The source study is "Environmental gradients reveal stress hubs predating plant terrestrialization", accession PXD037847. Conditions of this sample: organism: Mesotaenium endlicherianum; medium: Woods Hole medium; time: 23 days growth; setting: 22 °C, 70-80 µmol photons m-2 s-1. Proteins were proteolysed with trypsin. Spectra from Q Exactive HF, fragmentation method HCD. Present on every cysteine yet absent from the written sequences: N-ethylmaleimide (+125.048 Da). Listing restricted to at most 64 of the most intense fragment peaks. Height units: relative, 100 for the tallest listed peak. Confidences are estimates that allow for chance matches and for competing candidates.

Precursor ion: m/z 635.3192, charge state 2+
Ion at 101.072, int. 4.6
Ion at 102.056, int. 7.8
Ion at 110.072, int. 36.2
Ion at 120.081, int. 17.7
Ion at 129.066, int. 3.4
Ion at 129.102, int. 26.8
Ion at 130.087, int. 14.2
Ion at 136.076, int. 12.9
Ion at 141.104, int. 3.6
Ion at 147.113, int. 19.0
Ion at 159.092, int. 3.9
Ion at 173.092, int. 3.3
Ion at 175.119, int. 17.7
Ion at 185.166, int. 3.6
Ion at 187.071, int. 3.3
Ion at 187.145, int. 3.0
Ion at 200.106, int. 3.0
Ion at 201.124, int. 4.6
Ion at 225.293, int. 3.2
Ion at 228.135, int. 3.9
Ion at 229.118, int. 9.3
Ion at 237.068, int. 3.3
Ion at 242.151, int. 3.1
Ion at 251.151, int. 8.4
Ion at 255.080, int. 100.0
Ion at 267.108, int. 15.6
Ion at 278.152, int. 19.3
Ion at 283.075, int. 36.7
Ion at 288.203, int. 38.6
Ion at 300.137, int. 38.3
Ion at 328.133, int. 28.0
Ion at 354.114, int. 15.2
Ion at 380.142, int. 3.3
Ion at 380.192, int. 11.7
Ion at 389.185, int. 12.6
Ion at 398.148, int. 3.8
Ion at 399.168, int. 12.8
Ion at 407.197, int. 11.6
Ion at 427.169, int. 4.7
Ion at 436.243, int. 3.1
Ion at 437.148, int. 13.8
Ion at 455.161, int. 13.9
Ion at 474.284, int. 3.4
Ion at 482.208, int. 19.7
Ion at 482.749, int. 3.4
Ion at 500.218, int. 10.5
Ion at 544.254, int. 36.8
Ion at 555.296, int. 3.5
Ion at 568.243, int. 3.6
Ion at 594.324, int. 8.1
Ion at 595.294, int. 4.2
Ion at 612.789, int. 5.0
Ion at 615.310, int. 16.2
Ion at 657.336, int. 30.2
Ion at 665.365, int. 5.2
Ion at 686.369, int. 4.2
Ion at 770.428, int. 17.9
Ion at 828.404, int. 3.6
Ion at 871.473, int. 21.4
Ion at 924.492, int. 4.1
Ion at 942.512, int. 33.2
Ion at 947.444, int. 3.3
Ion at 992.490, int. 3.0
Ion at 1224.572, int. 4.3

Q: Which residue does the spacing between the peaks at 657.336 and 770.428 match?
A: Observed 113.092, residue mass 113.084, matched to leucine or isoleucine (L/I).

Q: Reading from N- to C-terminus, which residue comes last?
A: K, lysine.

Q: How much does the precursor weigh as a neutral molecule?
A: 1268.624 Da, found by subtracting 1.00728 from the m/z and multiplying the difference by 2.

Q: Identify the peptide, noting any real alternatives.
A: CVATLLHEMK, 99%

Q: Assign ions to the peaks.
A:
300.137 a(2)
544.254 y(4)
110.072 imm H
942.512 y(8)
657.336 y(5)
328.133 b(2)
129.102 y(1)-H2O
871.473 y(7)
482.208 b(4)-H2O
278.152 y(2)
147.113 y(1)
770.428 y(6)
267.108 internal-HE
130.087 y(1)-NH3
399.168 b(3)
389.185 y(3)-H2O
380.192 internal-LHE
407.197 y(3)
500.218 b(4)
251.151 internal-LH
102.056 imm E
595.294 b(5)-H2O
924.492 y(8)-H2O
398.148 internal-HEM
380.142 internal-HEM-H2O
173.092 internal-AT
436.243 y(7)++
992.490 b(8)